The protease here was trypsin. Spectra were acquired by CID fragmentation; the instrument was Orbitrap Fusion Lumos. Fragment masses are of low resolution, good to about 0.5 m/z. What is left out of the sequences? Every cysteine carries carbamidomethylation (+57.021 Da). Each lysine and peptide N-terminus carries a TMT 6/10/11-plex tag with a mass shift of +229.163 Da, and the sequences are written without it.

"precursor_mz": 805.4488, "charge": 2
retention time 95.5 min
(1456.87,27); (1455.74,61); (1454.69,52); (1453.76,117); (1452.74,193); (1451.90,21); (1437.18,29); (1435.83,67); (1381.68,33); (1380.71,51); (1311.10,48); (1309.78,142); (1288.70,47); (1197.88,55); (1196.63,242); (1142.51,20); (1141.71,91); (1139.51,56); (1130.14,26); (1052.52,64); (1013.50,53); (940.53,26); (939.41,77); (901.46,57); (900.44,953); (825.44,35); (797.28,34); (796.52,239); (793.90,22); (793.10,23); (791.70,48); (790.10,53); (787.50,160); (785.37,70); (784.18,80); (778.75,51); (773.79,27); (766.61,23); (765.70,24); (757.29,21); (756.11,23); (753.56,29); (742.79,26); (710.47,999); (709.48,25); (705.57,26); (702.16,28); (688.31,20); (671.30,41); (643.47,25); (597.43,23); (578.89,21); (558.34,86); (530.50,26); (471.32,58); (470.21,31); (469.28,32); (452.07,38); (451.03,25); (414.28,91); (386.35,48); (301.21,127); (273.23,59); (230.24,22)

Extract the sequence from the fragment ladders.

The precursor m/z of 805.4488 at charge 2+ translates to a neutral mass of 1608.883 Da.

y fragments, read from the C-terminus, starting with one water and one proton (19.018):
y 469.28: +450.26 = an unassigned stretch
y 597.43: +128.15 = Q
y 710.47: +113.04 = L/I
y 825.44: +114.97 = D
y 939.41: +113.97 = N
y 1052.52: +113.11 = L/I
y 1139.51: +86.99 = S
y 1196.63: +57.12 = G
y 1309.78: +113.15 = L/I
Step from the last y ion to MH+: 300.11 = A with the terminal +229.16

b ladder (N-terminus first), start = proton (1.007):
b1 301.21: +300.20 = A with the terminal +229.16
b2 414.28: +113.07 = L/I
b3 471.32: +57.04 = G
b4 558.34: +87.02 = S
b5 671.30: +112.96 = L/I
b7 900.44: +229.14 = a gap, perhaps D + N, or Q + T
b8 1013.50: +113.06 = L/I
b9 1141.71: +128.21 = Q
b10 1288.70: +146.99 = F
b11 1435.83: +147.13 = F
Last b -> MH+ - H2O (whole peptide): 156.05 = R

Matched peptide: ALGSLNDLQFFR. Calculated mass: 1608.883 Da. Caveat: nothing in these steps tells L from I.

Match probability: 0.99
Fragment assignments:
  273.23 a(1)
  301.21 b(1)
  386.35 a(2)
  414.28 b(2)
  469.28 y(3)
  471.32 b(3)
  558.34 b(4)
  597.43 y(4)
  643.47 a(5)
  671.30 b(5)
  710.47 y(5)
  796.52 precursor-H2O 2+
  825.44 y(6)
  900.44 b(7)
  901.46 b(7) 13C
  939.41 y(7)
  940.53 y(7) 13C
  1013.50 b(8)
  1052.52 y(8)
  1139.51 y(9)
  1141.71 b(9)
  1142.51 b(9) 13C
  1196.63 y(10)
  1288.70 b(10)
  1309.78 y(11)
  1435.83 b(11)